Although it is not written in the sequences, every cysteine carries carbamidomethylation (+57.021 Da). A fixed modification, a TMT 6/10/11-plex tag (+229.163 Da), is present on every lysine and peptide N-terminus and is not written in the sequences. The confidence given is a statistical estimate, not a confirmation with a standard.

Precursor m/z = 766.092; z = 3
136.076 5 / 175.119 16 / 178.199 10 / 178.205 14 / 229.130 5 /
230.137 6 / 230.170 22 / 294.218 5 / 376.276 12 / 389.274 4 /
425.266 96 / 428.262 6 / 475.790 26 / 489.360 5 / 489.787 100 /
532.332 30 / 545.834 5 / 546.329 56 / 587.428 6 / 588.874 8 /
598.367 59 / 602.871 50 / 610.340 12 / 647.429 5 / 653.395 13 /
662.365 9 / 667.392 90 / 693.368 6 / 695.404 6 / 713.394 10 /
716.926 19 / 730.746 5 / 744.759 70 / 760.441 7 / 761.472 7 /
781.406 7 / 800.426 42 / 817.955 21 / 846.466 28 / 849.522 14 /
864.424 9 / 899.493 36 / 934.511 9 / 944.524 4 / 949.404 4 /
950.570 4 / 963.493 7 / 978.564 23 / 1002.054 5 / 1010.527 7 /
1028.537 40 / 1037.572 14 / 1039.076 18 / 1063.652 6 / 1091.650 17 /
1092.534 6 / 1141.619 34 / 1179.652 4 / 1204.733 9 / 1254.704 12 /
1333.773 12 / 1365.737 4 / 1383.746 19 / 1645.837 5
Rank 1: KFDEILEVSDGIM(+15.99)VAR
Match confidence: 99%
Mods: oxidation on M13; Molecular formula: C96[13C]8H172N22[15N]2O31S; Calculated monoisotopic mass: 2295.2550 Da; Bonds covered: 11 of 15; Taxon: Mus musculus; Observed mass: 2295.254 Da; Order not shown by the fragments: F2-D3, I12-A15
Peak assignments: 175.119 = y1, 229.130 = y2-NH3, 230.170 = whole tag, 294.218 = b1 2+, 425.266 = b3 2+, 428.262 = y4-CH4SO, 489.787 = b4 2+, 546.329 = b5 2+, 587.428 = b1, 598.367 = y6-CH4SO, 602.871 = b6 2+, 662.365 = y6, 667.392 = b7 2+, 713.394 = y7-CH4SO, 716.926 = b8 2+, 744.759 = prec-CH4SO 3+, 760.441 = b9 2+, 800.426 = y8-CH4SO, 817.955 = b10 2+, 846.466 = b11 2+, 849.522 = b3, 864.424 = y8, 899.493 = y9-CH4SO, 950.570 = a4, 963.493 = y9, 978.564 = b4, 1028.537 = y10-CH4SO, 1063.652 = a5, 1091.650 = b5, 1092.534 = y10, 1141.619 = y11-CH4SO, 1204.733 = b6, 1254.704 = y12-CH4SO, 1333.773 = b7, 1383.746 = y13-CH4SO, 1645.837 = y15-CH4SO

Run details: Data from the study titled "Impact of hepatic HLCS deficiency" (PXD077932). The biological source of the sample is Mus musculus. Digestion of the proteins employed trypsin. Measured on Orbitrap Fusion Lumos (HCD).